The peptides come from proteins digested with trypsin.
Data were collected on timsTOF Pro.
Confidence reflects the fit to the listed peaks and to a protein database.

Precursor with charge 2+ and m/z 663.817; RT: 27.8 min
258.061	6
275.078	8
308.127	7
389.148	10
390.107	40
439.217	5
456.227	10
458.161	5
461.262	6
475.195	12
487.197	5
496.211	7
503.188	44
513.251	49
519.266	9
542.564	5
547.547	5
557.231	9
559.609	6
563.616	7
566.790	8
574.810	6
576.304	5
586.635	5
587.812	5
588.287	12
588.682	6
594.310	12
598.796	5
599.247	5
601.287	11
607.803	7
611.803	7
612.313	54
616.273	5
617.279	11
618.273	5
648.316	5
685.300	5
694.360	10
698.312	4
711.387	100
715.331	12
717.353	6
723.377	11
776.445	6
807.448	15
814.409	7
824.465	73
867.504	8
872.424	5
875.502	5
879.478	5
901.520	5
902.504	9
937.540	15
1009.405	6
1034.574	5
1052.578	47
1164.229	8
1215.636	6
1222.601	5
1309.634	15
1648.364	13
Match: NC[Carbamidomethyl]DLIVVGSHGR, probability 90%
Modifications: carbamidomethylation on C2
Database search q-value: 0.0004
Observed mass: 1325.619 Da
Fragment ions:
258.061	6 = none
275.078	8 = b2+
308.127	7 = none
389.148	10 = int C[Carbamidomethyl]DL
390.107	40 = b3+
439.217	5 = none
456.227	10 = y4+
458.161	5 = none
461.262	6 = none
475.195	12 = a4+
487.197	5 = none
496.211	7 = none
503.188	44 = b4+
513.251	49 = y5+
519.266	9 = none
542.564	5 = none
547.547	5 = none
557.231	9 = none
559.609	6 = none
563.616	7 = none
566.790	8 = none
574.810	6 = none
576.304	5 = none
586.635	5 = none
587.812	5 = none
588.287	12 = none
588.682	6 = none
594.310	12 = y6-H2O+
598.796	5 = none
599.247	5 = b5-NH3+
601.287	11 = none
607.803	7 = none
611.803	7 = none
612.313	54 = y6+
616.273	5 = b5+
617.279	11 = none
618.273	5 = none
648.316	5 = none
685.300	5 = none
694.360	10 = y7-NH3+
698.312	4 = b6-NH3+
711.387	100 = y7+
715.331	12 = b6+
717.353	6 = none
723.377	11 = none
776.445	6 = none
807.448	15 = y8-NH3+
814.409	7 = b7+
824.465	73 = y8+
867.504	8 = none
872.424	5 = none
875.502	5 = none
879.478	5 = none
901.520	5 = none
902.504	9 = none
937.540	15 = y9+
1009.405	6 = none
1034.574	5 = y10-H2O+
1052.578	47 = y10+
1164.229	8 = none
1215.636	6 = none
1222.601	5 = none
1309.634	15 = none
1648.364	13 = none